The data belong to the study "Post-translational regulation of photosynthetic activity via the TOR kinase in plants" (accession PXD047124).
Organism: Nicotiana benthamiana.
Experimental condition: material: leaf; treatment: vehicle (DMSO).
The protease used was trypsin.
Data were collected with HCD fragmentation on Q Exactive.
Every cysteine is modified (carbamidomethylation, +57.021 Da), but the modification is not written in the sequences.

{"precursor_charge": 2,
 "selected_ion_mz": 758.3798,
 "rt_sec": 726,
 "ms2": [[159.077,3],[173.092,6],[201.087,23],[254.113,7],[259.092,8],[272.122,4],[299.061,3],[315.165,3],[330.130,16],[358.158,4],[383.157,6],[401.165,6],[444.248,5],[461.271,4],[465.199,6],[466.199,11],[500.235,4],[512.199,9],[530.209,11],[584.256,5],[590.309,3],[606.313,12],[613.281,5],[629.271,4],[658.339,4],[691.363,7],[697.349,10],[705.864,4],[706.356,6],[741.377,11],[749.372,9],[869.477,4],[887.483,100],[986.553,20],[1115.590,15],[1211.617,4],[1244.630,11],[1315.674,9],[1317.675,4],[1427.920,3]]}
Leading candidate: EAAEEVPVTEGEKK
Probability: 0.99
Not ruled out: none
Formula: C64H106N16O26
Cleavages seen: 8 of 13
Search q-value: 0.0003
From protein: MAR-binding protein (MARBPF, Q9AV96)
Precursor neutral mass: 1514.745 Da
Order not fixed by the main ion series: E1-A2, P7-V8, G11-K14
Fragment ions: y4 461.271; y5 590.309; y6 691.363; y8 887.483; y8(2+) 444.248; y9 986.553; y10 1115.590; y11 1244.630; y12 1315.674; y12(2+) 658.339; b2 201.087; b3 272.122; b4 401.165; b5 530.209; b6 629.271; y8-H2O 869.477; b3-H2O 254.113; b4-H2O 383.157; b5-H2O 512.199; a2 173.092; precursor-H2O(2+) 749.372; internal-EE 259.092; internal-GEK 315.165; internal-AEE 330.130; internal-EEV 358.158; internal-PVTEGE 613.281